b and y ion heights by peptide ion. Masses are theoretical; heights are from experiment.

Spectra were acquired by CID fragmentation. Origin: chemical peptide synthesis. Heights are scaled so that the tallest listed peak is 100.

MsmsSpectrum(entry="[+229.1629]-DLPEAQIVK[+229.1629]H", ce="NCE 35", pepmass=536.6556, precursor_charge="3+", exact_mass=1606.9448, peaks=[(156.077, 7, "y1"), (257.171, 7, "y2(2+)"), (306.705, 14, "y3(2+)"), (345.197, 5, "b1"), (363.247, 12, "y4(2+)"), (427.276, 3, "y5(2+)"), (458.281, 22, "b2"), (462.795, 23, "y6(2+)"), (513.335, 54, "y2"), (527.316, 4, "y7(2+)"), (555.334, 1, "b3"), (575.843, 4, "y8(2+)"), (612.403, 48, "y3"), (632.385, 4, "y9(2+)"), (684.377, 60, "b4"), (725.487, 23, "y4"), (726.945, 100, "b9(2+)"), (755.414, 16, "b5"), (853.546, 2, "y5"), (883.472, 39, "b6"), (996.556, 9, "b7"), (1095.625, 2, "b8")])

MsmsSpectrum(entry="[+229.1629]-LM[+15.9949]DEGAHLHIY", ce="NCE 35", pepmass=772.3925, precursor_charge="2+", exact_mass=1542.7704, peaks=[(343.254, 1, "b1"), (432.224, 10, "y3"), (500.242, 10, "b7(2+)"), (545.308, 3, "y4"), (556.784, 13, "b8(2+)"), (605.317, 14, "b3"), (625.313, 71, "b9(2+)"), (682.367, 100, "y5"), (734.359, 4, "b4"), (810.426, 3, "y7"), (862.418, 5, "b6"), (939.468, 9, "y8"), (999.477, 11, "b7"), (1112.561, 26, "b8"), (1201.531, 2, "y10")])

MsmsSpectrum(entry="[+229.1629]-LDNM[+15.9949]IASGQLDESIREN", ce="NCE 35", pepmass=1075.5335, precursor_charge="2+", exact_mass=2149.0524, peaks=[(458.281, 62, "b2"), (572.324, 12, "b3"), (618.321, 12, "y5"), (747.363, 100, "y6"), (832.444, 12, "b5"), (903.481, 25, "b6"), (944.985, 25, "b15(2+)"), (1009.507, 38, "b16(2+)"), (1160.554, 12, "y10"), (1247.586, 25, "y11"), (1318.623, 25, "y12"), (1403.704, 62, "b11"), (1692.786, 25, "y15")])

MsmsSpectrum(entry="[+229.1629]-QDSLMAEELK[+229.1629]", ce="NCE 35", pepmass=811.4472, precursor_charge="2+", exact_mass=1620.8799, peaks=[(358.229, 3, "b1"), (376.276, 57, "y1"), (473.256, 22, "b2"), (475.265, 6, "y6(2+)"), (489.360, 53, "y2"), (531.807, 11, "y7(2+)"), (560.288, 38, "b3"), (575.323, 11, "y8(2+)"), (618.402, 42, "y3"), (632.836, 6, "y9(2+)"), (673.372, 43, "b4"), (747.445, 100, "y4"), (804.412, 12, "b5"), (818.482, 29, "y5"), (875.449, 25, "b6"), (949.523, 21, "y6"), (1004.492, 35, "b7"), (1062.607, 49, "y7"), (1133.535, 56, "b8"), (1149.639, 43, "y8"), (1246.619, 43, "b9"), (1264.666, 14, "y9")])

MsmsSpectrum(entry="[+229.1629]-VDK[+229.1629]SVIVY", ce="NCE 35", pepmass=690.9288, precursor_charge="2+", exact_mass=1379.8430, peaks=[(281.150, 1, "y2"), (329.239, 5, "b1"), (444.266, 32, "b2"), (444.781, 12, "b4(2+)"), (493.302, 2, "y4"), (494.316, 56, "b5(2+)"), (550.858, 93, "b6(2+)"), (600.392, 100, "b7(2+)"), (888.555, 1, "b4"), (937.592, 15, "y6"), (987.624, 4, "b5"), (1052.619, 6, "y7"), (1100.708, 4, "b6")])

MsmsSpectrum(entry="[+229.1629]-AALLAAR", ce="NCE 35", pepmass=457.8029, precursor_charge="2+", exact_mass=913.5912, peaks=[(175.119, 45, "y1"), (246.156, 4, "y2"), (301.207, 17, "b1"), (317.193, 5, "y3"), (372.244, 20, "b2"), (430.277, 29, "y4"), (485.328, 41, "b3"), (543.361, 14, "y5"), (598.413, 80, "b4"), (614.398, 38, "y6"), (669.450, 100, "b5"), (740.487, 63, "b6")])

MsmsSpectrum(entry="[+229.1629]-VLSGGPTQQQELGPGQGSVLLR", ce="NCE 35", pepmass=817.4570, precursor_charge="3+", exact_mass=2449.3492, peaks=[(288.203, 9, "y2"), (322.708, 1, "y6(2+)"), (329.239, 13, "b1"), (386.737, 7, "y7(2+)"), (401.287, 33, "y3"), (415.248, 4, "y8(2+)"), (442.323, 25, "b2"), (463.775, 31, "y9(2+)"), (492.285, 25, "y10(2+)"), (500.355, 13, "y4"), (529.355, 13, "b3"), (548.827, 13, "y11(2+)"), (586.376, 10, "b4"), (587.388, 20, "y5"), (643.398, 15, "b5"), (644.409, 58, "y6"), (677.378, 4, "y13(2+)"), (740.450, 14, "b6"), (741.407, 23, "y14(2+)"), (772.468, 25, "y7"), (805.436, 4, "y15(2+)"), (829.489, 10, "y8"), (841.498, 13, "b7"), (855.960, 10, "y16(2+)"), (904.487, 26, "y17(2+)"), (926.542, 86, "y9"), (932.997, 31, "y18(2+)"), (961.508, 6, "y19(2+)"), (969.557, 42, "b8"), (983.563, 100, "y10"), (1005.024, 5, "y20(2+)"), (1061.566, 14, "y21(2+)"), (1096.647, 25, "y11"), (1097.615, 30, "b9"), (1225.674, 14, "b10"), (1353.749, 4, "y13"), (1354.716, 15, "b11"), (1467.800, 38, "b12"), (1481.807, 2, "y14"), (1524.822, 20, "b13")])

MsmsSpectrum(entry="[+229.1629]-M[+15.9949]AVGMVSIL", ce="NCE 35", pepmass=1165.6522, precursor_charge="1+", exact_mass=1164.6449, peaks=[(377.206, 3, "b1"), (448.243, 5, "b2"), (547.311, 14, "b3"), (604.333, 7, "b4"), (718.417, 2, "y7"), (735.373, 32, "b5"), (789.454, 1, "y8"), (834.442, 67, "b6"), (921.474, 48, "b7"), (1034.558, 100, "b8")])